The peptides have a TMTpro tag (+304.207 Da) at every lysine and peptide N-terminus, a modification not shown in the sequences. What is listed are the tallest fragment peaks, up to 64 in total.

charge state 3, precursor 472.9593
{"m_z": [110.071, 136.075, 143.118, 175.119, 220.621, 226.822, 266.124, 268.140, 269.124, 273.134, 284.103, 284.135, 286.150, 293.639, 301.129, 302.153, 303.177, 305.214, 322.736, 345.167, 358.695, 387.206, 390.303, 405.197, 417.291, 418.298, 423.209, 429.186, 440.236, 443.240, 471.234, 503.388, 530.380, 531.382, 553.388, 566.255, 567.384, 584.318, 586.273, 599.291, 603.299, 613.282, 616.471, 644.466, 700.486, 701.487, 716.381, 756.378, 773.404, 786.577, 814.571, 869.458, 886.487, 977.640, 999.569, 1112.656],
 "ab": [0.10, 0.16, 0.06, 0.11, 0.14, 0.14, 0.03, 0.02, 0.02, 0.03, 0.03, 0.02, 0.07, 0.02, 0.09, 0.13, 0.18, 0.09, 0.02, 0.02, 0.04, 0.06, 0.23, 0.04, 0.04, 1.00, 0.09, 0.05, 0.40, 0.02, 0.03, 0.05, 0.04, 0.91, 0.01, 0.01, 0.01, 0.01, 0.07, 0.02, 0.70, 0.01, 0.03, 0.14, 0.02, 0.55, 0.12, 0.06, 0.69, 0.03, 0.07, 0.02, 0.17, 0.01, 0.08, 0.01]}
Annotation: 175.119 = y1 +R, 303.177 = y2 +Q, 440.236 = y3 +H, 220.621 = y3^2, 603.299 = y4 +Y, 302.153 = y4^2, 716.381 = y5 +I, 358.695 = y5^2, 773.404 = y6 +G, 387.206 = y6^2, 886.487 = y7 +L, 999.569 = y8 +L, 418.298 = b1 +I, 531.382 = b2 +L, 644.466 = b3 +L, 701.487 = b4 +G, 814.571 = b5 +I, 977.640 = b6 +Y, 286.150 = y2-NH3, 423.209 = y3-NH3, 586.273 = y4-NH3, 293.639 = y4-NH3^2, 756.378 = y6-NH3, 869.458 = y7-NH3, 390.303 = a1, 503.388 = a2, 616.471 = a3, 786.577 = a5, 266.124 = int. HQ, 273.134 = int. YH-CO, 301.129 = int. YH, 429.186 = int. YHQ, 471.234 = int. GIYH, 110.071 = immonium H, 136.075 = immonium Y, 305.214 = tag ion
Possible sequences:
1) ILLGIYHQR	very high
Molecular formula: C60[13C]7H110N16[15N]2O15
Theoretical neutral mass: 1415.8574 Da
Precursor mass error: -0.9 ppm
Matched intensity: 92%
Bonds covered: 8 of 8
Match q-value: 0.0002
From protein: Membrane protein containing HD superfamily hydrolase domain (Bd1486, Q6MMY4)
Measured neutral mass: 1415.856 Da

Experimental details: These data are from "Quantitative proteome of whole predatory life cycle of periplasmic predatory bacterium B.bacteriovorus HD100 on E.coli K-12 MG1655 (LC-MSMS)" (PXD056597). Species sampled: Bdellovibrio bacteriovorus HD100. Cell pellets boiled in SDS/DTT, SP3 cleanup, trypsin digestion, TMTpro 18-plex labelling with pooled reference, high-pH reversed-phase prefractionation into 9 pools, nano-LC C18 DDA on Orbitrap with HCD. Conditions of this sample: strain: HD100 and K-12 MG1655; material: cell pellet; genotype: wild type; medium: Ca/HEPES buffer. Digestion protease: trypsin. Run on Orbitrap Fusion Lumos.